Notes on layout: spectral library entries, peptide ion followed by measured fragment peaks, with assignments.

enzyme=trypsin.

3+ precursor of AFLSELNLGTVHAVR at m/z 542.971
120.081 100 imm. F
127.087 10
129.102 6
136.076 35
145.097 7
166.061 5
173.092 6
175.119 23 y1
183.113 6 int. LS-H2O
183.149 36
185.165 7
189.087 5 int. SE-CO
191.118 41 a2
200.139 6 int. LN-CO
201.123 6 int. LS
211.144 17
217.082 12 int. SE
219.113 20 b2
228.134 7 int. LN
235.119 14
272.171 20
283.144 17
285.192 8
312.154 7
324.228 5
345.224 5 y3
409.230 6
466.741 8
482.285 9 y4
515.268 7
520.287 6
541.280 7
667.356 8
682.401 6 y6
739.420 30 y7
794.419 5
795.416 12
852.504 9 y8
966.546 12 y9
1029.524 13 b10-NH3
Estimated confidence: 99%